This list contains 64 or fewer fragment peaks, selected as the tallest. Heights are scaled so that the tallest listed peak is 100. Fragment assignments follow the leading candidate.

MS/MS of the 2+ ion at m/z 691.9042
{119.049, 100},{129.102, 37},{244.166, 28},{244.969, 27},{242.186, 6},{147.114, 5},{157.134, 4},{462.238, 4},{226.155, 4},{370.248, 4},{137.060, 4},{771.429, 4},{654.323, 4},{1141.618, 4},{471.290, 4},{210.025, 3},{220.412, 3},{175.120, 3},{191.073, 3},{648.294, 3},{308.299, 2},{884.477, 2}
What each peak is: y1-H2O 129.102 | y1 147.114 | y2-H2O 226.155 | b2 242.186 | y2 244.166 | b3 370.248 | y5 471.290 | y8 771.429 | y11 1141.618
Rank 1: LKQELSNVGAVPK
Match confidence: 0.99
Modified residues: none
Theoretical neutral mass: 1381.7929 Da
Error: +0.7 ppm
Explained intensity: 37%
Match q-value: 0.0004
Protein: DNA-directed DNA polymerase (dnaX, A0A0H2UPM2)
Residues: 377-389
Organism: Streptococcus pneumoniae
Observed mass: 1381.794 Da

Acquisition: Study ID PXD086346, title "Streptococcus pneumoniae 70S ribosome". The sample is from Streptococcus pneumoniae TIGR4. Experimental condition: strain: TIGR4; material: purified 70S ribosome; extract: in-gel trypsin digest, three gel slices. The peptides result from digestion with trypsin. Acquired on Q Exactive HF.